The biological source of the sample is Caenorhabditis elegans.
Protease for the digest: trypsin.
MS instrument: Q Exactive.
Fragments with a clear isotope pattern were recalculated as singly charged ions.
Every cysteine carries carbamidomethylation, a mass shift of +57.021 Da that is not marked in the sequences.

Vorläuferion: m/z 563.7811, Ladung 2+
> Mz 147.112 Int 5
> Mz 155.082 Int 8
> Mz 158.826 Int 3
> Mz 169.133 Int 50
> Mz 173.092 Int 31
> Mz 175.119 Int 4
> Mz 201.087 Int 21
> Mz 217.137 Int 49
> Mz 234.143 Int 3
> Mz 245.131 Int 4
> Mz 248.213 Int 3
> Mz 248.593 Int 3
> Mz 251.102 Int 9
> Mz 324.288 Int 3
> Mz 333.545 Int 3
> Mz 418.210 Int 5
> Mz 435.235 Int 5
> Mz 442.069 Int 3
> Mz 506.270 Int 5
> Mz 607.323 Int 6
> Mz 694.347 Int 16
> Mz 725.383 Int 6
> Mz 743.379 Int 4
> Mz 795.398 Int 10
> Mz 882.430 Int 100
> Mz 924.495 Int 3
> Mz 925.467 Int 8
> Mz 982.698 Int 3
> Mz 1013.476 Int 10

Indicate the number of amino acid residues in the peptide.
Residue count: 10.

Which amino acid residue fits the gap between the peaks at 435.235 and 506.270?
With a residue mass of 71.037, alanine (A) matches the gap of 71.035.

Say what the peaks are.
y_1 (175.119), y_3 (435.235), y_4 (506.270), y_5 (607.323), y_6 (694.347), y_7 (795.398), y_8 (882.430), y_9 (1013.476), b_2 (245.131), y_3-17 (418.210), a_2 (217.137), internal TA-18 (155.082), internal TA (173.092)

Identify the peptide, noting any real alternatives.
IMSTSTAPYR (prob. 0.99)